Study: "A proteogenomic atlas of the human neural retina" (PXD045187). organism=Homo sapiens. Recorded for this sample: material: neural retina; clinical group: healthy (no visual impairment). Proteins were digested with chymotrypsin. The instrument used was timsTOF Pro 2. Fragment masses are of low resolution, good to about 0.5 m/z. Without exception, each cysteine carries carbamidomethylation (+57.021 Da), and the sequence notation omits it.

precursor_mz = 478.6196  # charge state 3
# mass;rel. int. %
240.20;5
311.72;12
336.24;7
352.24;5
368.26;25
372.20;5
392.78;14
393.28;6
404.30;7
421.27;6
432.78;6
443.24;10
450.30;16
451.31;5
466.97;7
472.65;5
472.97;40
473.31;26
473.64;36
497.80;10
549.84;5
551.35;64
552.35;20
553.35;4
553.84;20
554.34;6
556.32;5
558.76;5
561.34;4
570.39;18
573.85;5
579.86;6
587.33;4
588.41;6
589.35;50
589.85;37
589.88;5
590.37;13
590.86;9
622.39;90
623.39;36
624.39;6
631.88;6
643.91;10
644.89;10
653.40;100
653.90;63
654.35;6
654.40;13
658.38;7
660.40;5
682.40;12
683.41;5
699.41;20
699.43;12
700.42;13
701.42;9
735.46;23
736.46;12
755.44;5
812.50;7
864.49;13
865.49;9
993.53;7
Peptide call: KKALEELATKRF 99%
Theoretical neutral mass: 1432.8402 Da
Precursor mass error: -2.2 ppm
Share of listed intensity explained: 57%
Neutral mass: 1432.837 Da
Order not fixed by the main ion series: K10-F12
Peak annotations: y(3) +KRF at 450.30, y(4) +T at 551.35, y(5) +A at 622.39, y(5)^2 at 311.72, y(6) +L at 735.46, y(6)^2 at 368.26, y(7) +E at 864.49, y(7)^2 at 432.78, y(8) +E at 993.53, y(9)^2 +L at 553.84, y(10)^2 +A at 589.35, y(11)^2 +K at 653.40, b(5) at 570.39, b(6) +E at 699.41, b(7) +L at 812.50, b(2)-17 at 240.20, b(6)-17 at 682.40, precursor-18^3 at 472.97, y(3) M+1 at 451.31, y(5) M+1 at 623.39, b(6)-17 M+1 at 683.41, y(6) M+1 at 736.46, y(7) M+1 at 865.49